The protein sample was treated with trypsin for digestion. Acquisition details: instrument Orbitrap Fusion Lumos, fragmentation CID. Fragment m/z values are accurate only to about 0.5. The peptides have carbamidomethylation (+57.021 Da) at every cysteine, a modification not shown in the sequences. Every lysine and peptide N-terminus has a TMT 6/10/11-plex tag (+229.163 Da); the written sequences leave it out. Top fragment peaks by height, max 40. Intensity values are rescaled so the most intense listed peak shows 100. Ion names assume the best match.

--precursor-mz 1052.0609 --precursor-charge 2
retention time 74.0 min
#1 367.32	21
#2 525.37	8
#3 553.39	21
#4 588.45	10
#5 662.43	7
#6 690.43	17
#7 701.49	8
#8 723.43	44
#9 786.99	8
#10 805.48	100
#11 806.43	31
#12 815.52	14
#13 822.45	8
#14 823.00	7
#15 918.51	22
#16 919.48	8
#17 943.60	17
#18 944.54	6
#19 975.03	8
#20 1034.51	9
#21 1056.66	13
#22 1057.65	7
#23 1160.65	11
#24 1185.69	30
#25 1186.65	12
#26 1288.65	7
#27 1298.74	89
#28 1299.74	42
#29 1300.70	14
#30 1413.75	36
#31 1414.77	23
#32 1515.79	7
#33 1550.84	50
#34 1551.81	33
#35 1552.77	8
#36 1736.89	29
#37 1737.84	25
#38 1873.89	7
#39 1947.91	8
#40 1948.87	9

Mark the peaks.
367.32: b1
525.37: a2
553.39: b2
588.45: y6
662.43: a3
690.43: b3
701.49: y7
786.99: b11²⁺
805.48: b4
806.43: b4 13C
815.52: y8
822.45: b12²⁺
918.51: b5
919.48: b5 13C
943.60: y9
944.54: y9 13C
1056.66: y10
1057.65: y10 13C
1160.65: b7
1185.69: y11
1186.65: y11 13C
1288.65: b8
1298.74: y12
1299.74: y12 13C
1413.75: y13
1414.77: y13 13C
1515.79: b10
1550.84: y14
1551.81: y14 13C
1736.89: y15
1737.84: y15 13C

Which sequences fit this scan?
HWHDIELQNLGAVVSR
Est. probability: 0.90

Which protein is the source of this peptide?
Phakinin (BFSP2, Q28177, Bos taurus), residues 354 to 369.

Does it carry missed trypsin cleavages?
None.

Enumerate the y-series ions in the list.
y6, y7, y8, y9, y10, y11, y12, y13, y14 and y15.

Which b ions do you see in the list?
b1, b2, b3, b4, b5, b7, b8, b10, b11 and b12.